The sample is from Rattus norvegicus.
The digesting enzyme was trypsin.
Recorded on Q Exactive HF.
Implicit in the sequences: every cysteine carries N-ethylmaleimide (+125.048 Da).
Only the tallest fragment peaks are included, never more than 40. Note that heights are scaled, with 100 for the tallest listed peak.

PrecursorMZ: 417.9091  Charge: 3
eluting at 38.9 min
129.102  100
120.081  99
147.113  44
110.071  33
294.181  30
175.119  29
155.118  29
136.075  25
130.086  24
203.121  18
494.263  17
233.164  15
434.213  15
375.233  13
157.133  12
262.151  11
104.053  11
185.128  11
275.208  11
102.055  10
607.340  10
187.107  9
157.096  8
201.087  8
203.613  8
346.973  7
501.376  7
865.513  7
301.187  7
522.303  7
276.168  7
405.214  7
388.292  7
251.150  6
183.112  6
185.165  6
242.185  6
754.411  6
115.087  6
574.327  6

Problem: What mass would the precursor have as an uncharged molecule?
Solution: 1250.705 Da, from (m/z − 1.00728) × 3.

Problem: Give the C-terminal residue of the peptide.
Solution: K = lysine.

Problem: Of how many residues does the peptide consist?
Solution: 11 amino acid residues.

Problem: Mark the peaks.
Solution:
m/z 147.11: y1
m/z 275.21: y2
m/z 388.29: y3
m/z 501.38: y4
m/z 865.51: y7
m/z 129.10: y1-H2O
m/z 130.09: y1-NH3
m/z 203.12: a2
m/z 104.05: immonium M
m/z 136.08: immonium Y

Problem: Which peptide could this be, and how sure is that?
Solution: {"VMGVNSYILKK": "99%"}

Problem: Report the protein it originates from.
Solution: RCG37273, isoform CRA_a (Uqcc1, M0RAB6), residues 189 to 199 (shared; other genes: 1).

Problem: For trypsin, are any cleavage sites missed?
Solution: 1, on the C-terminal side of K10.

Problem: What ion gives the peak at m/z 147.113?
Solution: Peak at m/z 147.113, assigned y1: the last residue (K), charge 1+.

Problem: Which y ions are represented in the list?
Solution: y1, y2, y3, y4 and y7.